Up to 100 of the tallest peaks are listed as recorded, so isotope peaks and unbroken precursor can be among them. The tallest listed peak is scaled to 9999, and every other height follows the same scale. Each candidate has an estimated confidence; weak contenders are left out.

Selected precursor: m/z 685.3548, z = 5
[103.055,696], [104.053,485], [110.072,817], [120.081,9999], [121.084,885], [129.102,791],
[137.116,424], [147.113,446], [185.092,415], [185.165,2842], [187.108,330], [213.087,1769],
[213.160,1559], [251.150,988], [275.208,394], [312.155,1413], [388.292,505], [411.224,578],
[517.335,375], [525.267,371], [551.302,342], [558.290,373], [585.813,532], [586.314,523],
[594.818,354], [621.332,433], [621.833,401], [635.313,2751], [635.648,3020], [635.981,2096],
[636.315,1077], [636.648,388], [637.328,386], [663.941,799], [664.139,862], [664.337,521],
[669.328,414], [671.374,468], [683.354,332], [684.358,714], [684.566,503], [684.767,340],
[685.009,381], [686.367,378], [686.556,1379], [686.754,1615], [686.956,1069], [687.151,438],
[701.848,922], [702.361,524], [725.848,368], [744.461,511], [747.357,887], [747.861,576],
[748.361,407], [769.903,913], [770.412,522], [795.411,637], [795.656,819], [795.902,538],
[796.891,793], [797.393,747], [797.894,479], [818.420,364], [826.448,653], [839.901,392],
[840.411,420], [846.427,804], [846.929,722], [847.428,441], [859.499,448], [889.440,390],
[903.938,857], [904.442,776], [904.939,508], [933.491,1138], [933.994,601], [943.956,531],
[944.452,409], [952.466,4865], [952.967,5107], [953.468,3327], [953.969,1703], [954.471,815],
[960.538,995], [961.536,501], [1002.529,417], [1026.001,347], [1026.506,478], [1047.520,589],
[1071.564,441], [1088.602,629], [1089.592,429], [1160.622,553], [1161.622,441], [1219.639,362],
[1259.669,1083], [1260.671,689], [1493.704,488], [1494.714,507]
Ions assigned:
120.081: F immonium
952.967: y16++ isotope
952.466: y16++
953.468: y16++ 2nd isotope
635.648: y16+++ isotope
185.165: a2+
635.313: y16+++
635.981: y16+++ 2nd isotope
213.087: internal-PD
953.969: y16++ 3rd isotope
213.160: b2+
312.155: internal-PDV
1259.669: b13+
636.315: y16+++ 3rd isotope
960.538: y8+
747.357: y12++
121.084: F immonium isotope
903.938: y15++
846.427: y14++
796.891: y13++
129.102: y1-H2O+
904.442: y15++ isotope
797.393: y13++ isotope
846.929: y14++ isotope
1260.671: b13+ isotope
1088.602: y9+
411.224: internal-PDVV
747.861: y12++ isotope
585.813: b12-H2O++
943.956: y16-NH3++
586.314: b12-H2O++ isotope
744.461: y6+
904.939: y15++ 2nd isotope
1494.714: y12+ isotope
388.292: y3+
961.536: y8+ isotope
1493.704: y12+
104.053: M immonium
797.894: y13++ 2nd isotope
1026.506: y17++ isotope
147.113: y1+
1071.564: y9-NH3+
847.428: y14++ 2nd isotope
621.332: b13-H2O++
1002.529: b10+
185.092: internal-PD-CO
944.452: y16-NH3++ isotope
748.361: y12++ 2nd isotope
621.833: b13-H2O++ isotope
275.208: y2+
517.335: y4+
525.267: internal-PDVVN
1219.639: y10+
594.818: b12++
1026.001: y17++
551.302: b11++
187.108: internal-VS
Best match: VIASMTVGKDVSALFPDVVNC(+57.02)MQTDNLELKK (secure)
Mods: carbamidomethylation on C21
Formula: C148H248N38O48S3
Precursor mass error: +2.4 ppm
Cleavages seen: 19 of 30
Taxon: Homo sapiens
Measured neutral mass: 3421.738 Da

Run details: Species of origin: Homo sapiens. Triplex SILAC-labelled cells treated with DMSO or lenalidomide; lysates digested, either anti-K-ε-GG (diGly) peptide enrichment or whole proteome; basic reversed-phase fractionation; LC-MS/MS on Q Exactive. Sample conditions: extract: whole proteome; method: triplex SILAC (light/medium/heavy), basic reversed-phase fractionation, Q Exactive; silac mix: light DMSO, medium lenalidomide 1 uM, heavy lenalidomide 10 uM; fraction: 04. Enzyme used for proteolysis: trypsin. MS/MS fragmentation: HCD.